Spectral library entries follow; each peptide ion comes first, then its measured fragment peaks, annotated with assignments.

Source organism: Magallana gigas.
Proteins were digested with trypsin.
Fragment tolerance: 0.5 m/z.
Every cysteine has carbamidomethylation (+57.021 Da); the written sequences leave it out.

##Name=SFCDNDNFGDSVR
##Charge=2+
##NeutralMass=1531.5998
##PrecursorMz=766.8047
(361.32,13) y3
(476.32,9) y4
(533.27,44) y5
(534.21,8) y5 13C
(641.10,25)
(641.82,7)
(649.92,100) y11^2+
(652.53,9)
(654.51,7)
(680.36,24) y6
(709.48,10)
(713.80,7)
(722.29,6) b6-17
(731.58,8)
(735.36,8)
(739.37,12) b6
(740.57,14)
(744.53,7)
(748.52,14)
(749.49,41)
(750.44,9)
(754.60,10)
(756.36,6)
(757.64,38) parent-18^2+
(758.42,20)
(794.42,20) y7
(795.38,6) y7 13C
(836.24,8) b7-17
(897.48,8)
(909.45,13) y8
(910.41,6) y8 13C
(966.29,7)
(983.36,12) b8-17
(984.36,6) b8-17 13C
(1000.39,11) b8
(1023.44,15) y9
(1138.46,23) y10
(1139.43,9) y10 13C
(1172.30,9) b10
(1298.48,8) y11
$$$$
Assignment confidence: high

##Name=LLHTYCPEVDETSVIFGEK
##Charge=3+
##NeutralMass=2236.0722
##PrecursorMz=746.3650
(480.27,24) y4
(507.73,14) b8^2+
(557.36,42) b9^2+
(593.36,26) y5
(594.46,10) y5 13C
(614.90,22) b10^2+
(679.25,21) b11^2+
(680.00,13)
(683.55,10)
(692.44,20) y6
(693.53,10) y6 13C
(716.46,16)
(720.71,17)
(725.55,25) y13^2+
(728.55,20)
(729.73,31) b12^2+
(730.38,23)
(734.51,37)
(737.13,100)
(737.94,15)
(764.55,10) b13-18^2+
(773.60,20) b13^2+
(779.45,38) y7
(780.47,10) y7 13C
(788.43,17) b6
(805.17,12)
(813.86,19) b14-18^2+
(823.09,26) b14^2+
(835.40,17)
(870.54,20) b15-18^2+
(879.62,29) b15^2+
(880.48,31) y8
(881.49,15) y8 13C
(924.58,46)
(953.18,30) b16^2+
(1009.50,10) y9
(1014.46,14) b8
(1046.24,19) b18^2+
(1124.55,25) y10
(1125.59,13) y10 13C
$$$$
Assignment confidence: high

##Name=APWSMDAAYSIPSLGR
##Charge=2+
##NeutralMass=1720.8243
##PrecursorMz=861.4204
(529.28,100) y5
(530.31,21) y5 13C
(617.25,6)
(642.40,18) y6
(643.39,6) y6 13C
(688.33,10) b6
(729.46,33) y7
(730.50,11) y7 13C
(759.27,10) b7
(777.57,5) y14^2+
(812.44,5) b8-18
(825.77,6) y15^2+
(826.51,7)
(830.32,14) b8
(831.37,5) b8 13C
(843.56,8)
(844.46,8)
(852.63,16) parent-18^2+
(892.48,34) y8
(893.48,16) y8 13C
(963.49,20) y9
(964.49,10) y9 13C
(993.36,12) b9
(994.35,7) b9 13C
(1012.36,10)
(1034.52,15) y10
(1035.52,7) y10 13C
(1062.41,6) b10-18
(1149.55,19) y11
(1150.53,11) y11 13C
(1175.43,24) b11-18
(1176.46,13) b11-18 13C
(1177.48,5)
(1193.47,12) b11
(1194.50,8) b11 13C
(1267.55,7)
(1268.57,5)
(1280.60,7) y12
(1367.63,10) y13
(1368.63,6) y13 13C
$$$$
Assignment confidence: high

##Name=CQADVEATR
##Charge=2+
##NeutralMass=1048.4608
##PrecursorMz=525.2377
(178.08,2)
(181.11,2)
(271.21,2)
(272.19,5) b2-17
(276.29,2) y2
(289.18,12) b2
(343.22,2)
(347.30,6) y3
(360.25,7) b3
(433.35,1)
(436.42,1)
(441.15,1)
(457.27,2)
(458.22,4)
(462.24,2)
(462.93,2)
(475.24,4) b4
(476.32,15) y4
(477.27,3) y4 13C
(490.52,2)
(497.15,1)
(499.09,3)
(504.60,1)
(507.51,14)
(508.30,6)
(512.73,1)
(513.44,3)
(516.36,100) parent-18^2+
(517.24,8)
(534.34,2)
(557.22,2) b5-17
(574.24,3) b5
(575.28,10) y5
(576.33,3) y5 13C
(690.37,15) y6
(691.33,5) y6 13C
(703.19,2)
(748.37,1)
(761.40,39) y7
(762.35,12) y7 13C
$$$$
Assignment confidence: high